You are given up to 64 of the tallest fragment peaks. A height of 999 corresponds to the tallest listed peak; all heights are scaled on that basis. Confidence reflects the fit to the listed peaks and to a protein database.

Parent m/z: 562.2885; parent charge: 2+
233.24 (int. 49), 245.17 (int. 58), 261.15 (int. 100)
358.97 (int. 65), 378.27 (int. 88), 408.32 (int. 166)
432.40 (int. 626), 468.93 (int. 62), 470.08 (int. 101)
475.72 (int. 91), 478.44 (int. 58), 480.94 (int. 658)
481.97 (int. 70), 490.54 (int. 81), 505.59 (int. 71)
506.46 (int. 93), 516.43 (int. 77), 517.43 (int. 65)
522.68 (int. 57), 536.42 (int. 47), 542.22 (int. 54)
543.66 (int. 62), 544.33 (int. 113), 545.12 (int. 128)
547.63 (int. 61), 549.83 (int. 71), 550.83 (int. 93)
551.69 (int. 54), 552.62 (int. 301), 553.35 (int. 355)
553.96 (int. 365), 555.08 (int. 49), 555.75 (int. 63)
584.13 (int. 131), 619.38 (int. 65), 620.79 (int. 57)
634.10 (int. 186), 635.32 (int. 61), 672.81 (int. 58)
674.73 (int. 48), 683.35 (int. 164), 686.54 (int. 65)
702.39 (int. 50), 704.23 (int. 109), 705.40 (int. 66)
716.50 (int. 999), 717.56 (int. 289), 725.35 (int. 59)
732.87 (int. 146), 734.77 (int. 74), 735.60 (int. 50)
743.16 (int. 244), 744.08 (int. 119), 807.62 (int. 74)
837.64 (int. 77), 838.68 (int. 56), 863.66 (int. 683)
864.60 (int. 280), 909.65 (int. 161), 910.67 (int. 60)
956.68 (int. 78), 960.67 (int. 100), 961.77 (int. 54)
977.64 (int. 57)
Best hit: YPFPEETLK, probability 0.99
Formula: C54H78N10O16 | Theoretical neutral mass: 1122.5597 Da | Precursor mass error: +2.4 ppm | Backbone bonds with an ion: 6 of 8 | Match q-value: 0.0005 | Measured neutral mass: 1122.562 Da
Interpreted peaks:
233.24 (int. 49) a2, 245.17 (int. 58) ?, 261.15 (int. 100) b2
358.97 (int. 65) ?, 378.27 (int. 88) ?, 408.32 (int. 166) b3
432.40 (int. 626) y7^2+, 468.93 (int. 62) ?, 470.08 (int. 101) ?
475.72 (int. 91) ?, 478.44 (int. 58) ?, 480.94 (int. 658) y8^2+
481.97 (int. 70) ?, 490.54 (int. 81) y4, 505.59 (int. 71) ?
506.46 (int. 93) ?, 516.43 (int. 77) ?, 517.43 (int. 65) ?
522.68 (int. 57) ?, 536.42 (int. 47) ?, 542.22 (int. 54) ?
543.66 (int. 62) ?, 544.33 (int. 113) ?, 545.12 (int. 128) ?
547.63 (int. 61) ?, 549.83 (int. 71) ?, 550.83 (int. 93) ?
551.69 (int. 54) ?, 552.62 (int. 301) ?, 553.35 (int. 355) p-H2O^2+
553.96 (int. 365) ?, 555.08 (int. 49) ?, 555.75 (int. 63) ?
584.13 (int. 131) ?, 619.38 (int. 65) y5, 620.79 (int. 57) ?
634.10 (int. 186) ?, 635.32 (int. 61) ?, 672.81 (int. 58) ?
674.73 (int. 48) ?, 683.35 (int. 164) ?, 686.54 (int. 65) ?
702.39 (int. 50) ?, 704.23 (int. 109) ?, 705.40 (int. 66) ?
716.50 (int. 999) y6, 717.56 (int. 289) y6 isotope, 725.35 (int. 59) ?
732.87 (int. 146) ?, 734.77 (int. 74) ?, 735.60 (int. 50) ?
743.16 (int. 244) ?, 744.08 (int. 119) ?, 807.62 (int. 74) ?
837.64 (int. 77) ?, 838.68 (int. 56) ?, 863.66 (int. 683) y7
864.60 (int. 280) ?, 909.65 (int. 161) ?, 910.67 (int. 60) ?
956.68 (int. 78) ?, 960.67 (int. 100) y8, 961.77 (int. 54) y8 isotope
977.64 (int. 57) b8

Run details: Source organism: Selaginella moellendorffii. The proteins had been digested by trypsin. The measurements were made on Orbitrap Fusion Lumos. The fragment scans are low resolution (about ±0.5 m/z).